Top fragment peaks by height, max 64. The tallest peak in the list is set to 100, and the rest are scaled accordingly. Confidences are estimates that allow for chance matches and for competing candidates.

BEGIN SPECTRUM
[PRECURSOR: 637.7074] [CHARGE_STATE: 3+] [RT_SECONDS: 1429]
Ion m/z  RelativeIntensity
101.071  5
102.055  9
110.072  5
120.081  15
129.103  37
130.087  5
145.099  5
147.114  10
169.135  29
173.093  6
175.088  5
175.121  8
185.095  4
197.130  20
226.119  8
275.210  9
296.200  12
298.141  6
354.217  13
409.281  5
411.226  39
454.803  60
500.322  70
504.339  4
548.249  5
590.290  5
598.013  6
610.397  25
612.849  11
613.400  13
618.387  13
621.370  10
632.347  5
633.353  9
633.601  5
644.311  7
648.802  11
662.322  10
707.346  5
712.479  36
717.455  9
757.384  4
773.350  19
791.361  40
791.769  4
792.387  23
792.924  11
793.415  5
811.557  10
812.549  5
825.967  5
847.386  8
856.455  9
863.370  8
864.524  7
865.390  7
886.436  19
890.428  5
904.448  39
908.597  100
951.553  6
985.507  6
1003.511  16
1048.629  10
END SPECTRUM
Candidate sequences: {"EGKFAEEIVPVVIPQKK": "very strong, 99%"}
Modifications: none; Calculated mass: 1910.0877 Da; Error: +6.6 ppm; Cleavages seen: 10 of 16; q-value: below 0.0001; Organism: Acididesulfobacillus acetoxydans
Peak annotations: 101.071 imm Q; 102.055 a1+; 120.081 imm F; 129.103 y1-H2O+; 130.087 y1-NH3+; 147.114 y1+; 169.135 VP-CO internal; 197.130 VP internal; 226.119 PQ internal; 275.210 y2+; 296.200 VPV internal; 298.141 b3-NH3+; 354.217 PQK internal; 409.281 IVPV internal; 454.803 y8++; 500.322 y4+; 504.339 y9++; 613.400 y5+; 644.311 b6-H2O+; 662.322 b6+; 712.479 y6+; 773.350 b7-H2O+; 791.361 b7+; 811.557 y7+; 886.436 b8-H2O+; 904.448 b8+; 908.597 y8+; 985.507 b9-H2O+; 1003.511 b9+

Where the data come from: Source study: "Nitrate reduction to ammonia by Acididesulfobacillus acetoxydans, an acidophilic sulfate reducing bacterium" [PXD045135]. Origin (species): Acididesulfobacillus acetoxydans. Sample conditions: strain: DSM 29876; material: cells; medium: anoxic basal medium with glycerol and yeast extract; time: mid-exponential phase; treatment: sulfate as electron acceptor (20 mM sulfate). Proteins were digested with trypsin. Precursors were fragmented using HCD; instrument: Orbitrap Exploris 480.